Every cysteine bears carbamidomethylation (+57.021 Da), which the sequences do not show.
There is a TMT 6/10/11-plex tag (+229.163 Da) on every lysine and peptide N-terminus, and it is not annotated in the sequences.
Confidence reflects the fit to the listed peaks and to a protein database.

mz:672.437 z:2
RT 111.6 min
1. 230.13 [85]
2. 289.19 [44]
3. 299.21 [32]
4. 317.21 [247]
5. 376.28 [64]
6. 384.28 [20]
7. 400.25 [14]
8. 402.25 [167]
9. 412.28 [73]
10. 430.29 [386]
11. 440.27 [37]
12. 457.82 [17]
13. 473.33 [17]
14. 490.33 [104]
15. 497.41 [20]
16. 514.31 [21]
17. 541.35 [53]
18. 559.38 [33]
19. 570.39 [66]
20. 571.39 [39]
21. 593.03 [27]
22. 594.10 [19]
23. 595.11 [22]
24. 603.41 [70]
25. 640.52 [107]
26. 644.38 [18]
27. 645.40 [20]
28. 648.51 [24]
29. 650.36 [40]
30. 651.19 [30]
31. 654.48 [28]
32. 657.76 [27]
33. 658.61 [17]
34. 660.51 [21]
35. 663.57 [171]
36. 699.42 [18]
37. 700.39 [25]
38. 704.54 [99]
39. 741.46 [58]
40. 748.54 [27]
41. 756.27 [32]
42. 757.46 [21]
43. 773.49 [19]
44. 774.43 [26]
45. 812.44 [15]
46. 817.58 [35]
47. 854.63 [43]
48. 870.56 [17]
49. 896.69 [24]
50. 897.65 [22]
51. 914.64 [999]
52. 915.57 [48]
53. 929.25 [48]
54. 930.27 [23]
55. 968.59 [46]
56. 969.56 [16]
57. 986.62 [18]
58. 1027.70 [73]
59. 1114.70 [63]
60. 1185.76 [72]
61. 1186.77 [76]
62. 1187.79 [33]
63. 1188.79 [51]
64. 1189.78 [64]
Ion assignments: y1 (376.28) | a2 (402.25) | b2-H2O (412.28) | b2 (430.29) | y2 (490.33) | y3 (603.41) | b4 (640.52) | p-H2O++ (663.57) | y4 (704.54) | b5 (741.46) | y5 (817.58) | b6 (854.63) | y6 (914.64) | y6 isotope (915.57) | b7 (968.59) | b7 isotope (969.56)
Peptide: ISPITLNK, 0.70; alternatively IPSITLNK, 0.05
Two adjacent residues could be the other way round.
Measured neutral mass: 1342.859 Da

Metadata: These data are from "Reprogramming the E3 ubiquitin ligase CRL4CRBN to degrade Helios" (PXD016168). The analysed material came from Homo sapiens. Protein digestion was performed with trypsin. Instrument = Orbitrap Fusion Lumos; fragmentation = CID. Fragment m/z values are accurate only to about 0.5.